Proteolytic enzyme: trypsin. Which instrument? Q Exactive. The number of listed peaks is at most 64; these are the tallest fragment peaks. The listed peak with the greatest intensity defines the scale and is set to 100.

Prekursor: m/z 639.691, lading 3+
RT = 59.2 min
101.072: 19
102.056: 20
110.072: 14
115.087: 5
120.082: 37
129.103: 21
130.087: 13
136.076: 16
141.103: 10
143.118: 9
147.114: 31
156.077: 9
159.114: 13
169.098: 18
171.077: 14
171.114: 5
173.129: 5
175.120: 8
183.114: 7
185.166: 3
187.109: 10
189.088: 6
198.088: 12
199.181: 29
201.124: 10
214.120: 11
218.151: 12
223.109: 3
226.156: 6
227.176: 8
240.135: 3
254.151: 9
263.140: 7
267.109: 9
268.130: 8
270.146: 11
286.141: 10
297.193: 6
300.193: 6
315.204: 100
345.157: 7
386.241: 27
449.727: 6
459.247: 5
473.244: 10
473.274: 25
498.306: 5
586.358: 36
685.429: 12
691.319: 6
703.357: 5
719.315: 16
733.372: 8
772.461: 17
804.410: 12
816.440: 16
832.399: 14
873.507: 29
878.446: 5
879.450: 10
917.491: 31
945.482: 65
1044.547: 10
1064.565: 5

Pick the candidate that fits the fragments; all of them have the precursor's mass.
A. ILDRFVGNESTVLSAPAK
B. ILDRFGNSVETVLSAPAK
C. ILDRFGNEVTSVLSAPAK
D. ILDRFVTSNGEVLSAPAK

Choice C (ILDRFGNEVTSVLSAPAK).

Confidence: 99%
Peak assignments: 315.20 = y3, 945.48 = b8, 120.08 = imm F, 586.36 = y6, 147.11 = y1, 917.49 = a8, 873.51 = y9, 199.18 = a2, 386.24 = y4, 473.27 = y5, 129.10 = y1-H2O, 102.06 = imm E, 169.10 = int. AP, 772.46 = y8, 816.44 = b7, 171.08 = int. TS-H2O, 130.09 = y1-NH3, 159.11 = int. SV-CO, 218.15 = y2, 685.43 = y7, 141.10 = int. AP-CO, 187.11 = int. SV, 1044.55 = b9, 201.12 = y2-NH3, 473.24 = b8^2, 227.18 = b2, 297.19 = y3-H2O, 189.09 = int. TS, 300.19 = int. SVL, 498.31 = b4, 240.14 = int. APA